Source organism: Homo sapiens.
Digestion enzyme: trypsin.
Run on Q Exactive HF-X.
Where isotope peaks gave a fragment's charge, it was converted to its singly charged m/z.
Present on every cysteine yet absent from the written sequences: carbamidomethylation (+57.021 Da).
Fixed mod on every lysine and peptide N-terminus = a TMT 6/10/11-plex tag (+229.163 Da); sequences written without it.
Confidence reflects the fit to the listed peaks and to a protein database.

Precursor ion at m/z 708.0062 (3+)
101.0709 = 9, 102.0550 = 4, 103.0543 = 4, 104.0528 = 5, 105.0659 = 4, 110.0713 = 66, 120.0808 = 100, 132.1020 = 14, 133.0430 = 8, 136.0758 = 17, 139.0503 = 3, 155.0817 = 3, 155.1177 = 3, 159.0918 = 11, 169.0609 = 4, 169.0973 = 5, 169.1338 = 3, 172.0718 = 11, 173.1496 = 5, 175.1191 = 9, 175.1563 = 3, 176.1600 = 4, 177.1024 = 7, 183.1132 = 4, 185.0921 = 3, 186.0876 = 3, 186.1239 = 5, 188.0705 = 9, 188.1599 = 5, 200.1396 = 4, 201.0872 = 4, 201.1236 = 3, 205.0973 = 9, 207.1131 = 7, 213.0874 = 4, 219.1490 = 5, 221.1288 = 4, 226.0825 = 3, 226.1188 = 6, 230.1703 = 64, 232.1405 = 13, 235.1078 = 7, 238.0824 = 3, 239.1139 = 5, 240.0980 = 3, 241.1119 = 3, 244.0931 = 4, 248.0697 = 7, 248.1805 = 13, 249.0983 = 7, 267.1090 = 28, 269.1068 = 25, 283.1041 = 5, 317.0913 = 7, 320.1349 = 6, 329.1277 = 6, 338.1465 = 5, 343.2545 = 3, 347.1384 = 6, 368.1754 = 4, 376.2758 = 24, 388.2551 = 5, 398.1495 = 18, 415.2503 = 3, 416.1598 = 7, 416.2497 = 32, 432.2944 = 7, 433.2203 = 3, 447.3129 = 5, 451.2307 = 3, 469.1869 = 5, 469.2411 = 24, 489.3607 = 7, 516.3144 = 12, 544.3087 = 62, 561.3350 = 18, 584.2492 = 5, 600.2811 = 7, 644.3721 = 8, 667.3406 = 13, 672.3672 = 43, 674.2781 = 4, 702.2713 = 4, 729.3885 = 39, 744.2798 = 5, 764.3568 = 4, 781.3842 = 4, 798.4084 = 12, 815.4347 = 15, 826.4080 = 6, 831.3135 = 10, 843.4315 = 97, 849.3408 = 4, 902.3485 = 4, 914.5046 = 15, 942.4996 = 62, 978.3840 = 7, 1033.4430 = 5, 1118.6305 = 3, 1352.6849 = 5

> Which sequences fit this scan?
* WQQGNVFSCSVMHEAL [very high, 99%]

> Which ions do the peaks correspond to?
120.08 is imm(F); 843.43 is b5; 110.07 is imm(H); 230.17 is tag ion; 544.31 is b2; 942.50 is b6; 672.37 is b3; 729.39 is b4; 416.25 is b1; 267.11 is int. HE; 269.11 is int. MH; 469.24 is y4; 398.15 is int. MHE; 815.43 is a5; 914.50 is a6; 132.10 is y1; 516.31 is a2; 172.07 is int. GN; 159.09 is imm(W); 101.07 is imm(Q); 644.37 is a3; 133.04 is imm(C(cam)); 600.28 is y5; 249.10 is int. HE-H2O; 248.07 is int. SC; 207.11 is int. FS-CO; 235.11 is int. FS; 329.13 is int. CSV-H2O; 226.12 is y4-H2O²⁺; 347.14 is int. CSV; 826.41 is b5-NH3; 320.13 is int. HEA-H2O; 239.11 is int. HE-CO; 338.15 is int. HEA; 1033.44 is y9; 388.26 is a1; 469.19 is int. MHEA; 104.05 is imm(M); 102.06 is imm(E); 368.18 is int. VMH; 201.09 is int. EA; 241.11 is int. MH-CO; 451.23 is y4-H2O; 186.09 is int. QG

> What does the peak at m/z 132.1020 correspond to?
It is y1 at m/z 132.1020: the last residue (L), charge 1+.

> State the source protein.
Immunoglobulin gamma-1 heavy chain (P0DOX5), residues 419 to 434; it is shared, with other genes numbering 2.

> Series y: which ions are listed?
y1, y4, y5 and y9.

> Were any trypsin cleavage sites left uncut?
Zero missed sites.